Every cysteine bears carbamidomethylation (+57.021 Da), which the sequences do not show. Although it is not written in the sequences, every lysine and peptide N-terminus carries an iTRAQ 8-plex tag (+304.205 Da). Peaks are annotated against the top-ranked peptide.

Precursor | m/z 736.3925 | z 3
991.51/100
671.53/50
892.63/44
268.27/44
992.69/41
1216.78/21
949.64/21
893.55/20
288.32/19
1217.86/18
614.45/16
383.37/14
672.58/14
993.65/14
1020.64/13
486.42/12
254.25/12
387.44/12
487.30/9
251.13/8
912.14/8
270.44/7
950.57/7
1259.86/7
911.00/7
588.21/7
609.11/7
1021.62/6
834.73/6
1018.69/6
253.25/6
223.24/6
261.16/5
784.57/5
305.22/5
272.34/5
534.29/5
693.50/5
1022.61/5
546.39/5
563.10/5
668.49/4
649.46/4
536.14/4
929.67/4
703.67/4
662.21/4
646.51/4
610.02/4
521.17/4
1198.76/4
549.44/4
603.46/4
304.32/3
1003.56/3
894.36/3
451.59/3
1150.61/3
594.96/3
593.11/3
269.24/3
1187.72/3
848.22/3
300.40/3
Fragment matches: y2 +LR 288.32, y3 +V 387.44, y4 +V 486.42, y5 +Q 614.45, y6 +G 671.53, y7 +Y 834.73, y8 +D 949.64, y9 +A 1020.64, y11 +PV 1216.78, y11++ 609.11, b2 +TQ 534.29, b3 +D 649.46, b6 +QDV 991.51, b8 +PV 1187.72, y11-H2O 1198.76, b5 or y16-H2O++ 892.63, y6 isotope 672.58, y8 isotope 950.57, b6 isotope 992.69, y9 isotope 1021.62, y11 isotope 1217.86
Candidate: TQDQDVPVADYGQVVLR 99%
Modifications: only the fixed ones
Chemical formula: C89[13C]7H155N26[15N]O32
Calculated mass: 2206.1537 Da
Precursor mass error: +0.9 ppm
Intensity explained: 60%
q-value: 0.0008
Protein: Enhancer trap locus 4 (Etl4, A0A8I6GEH8)
Location: 1390-1406

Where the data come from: The material is from Rattus rattus. Experimental condition: material: INS-1E insulinoma cells; strain: INS-1E. Protein cleavage by trypsin. The peptide ions were fragmented by CID; the mass spectrometer was LTQ Orbitrap Velos. Fragment tolerance: 0.5 m/z.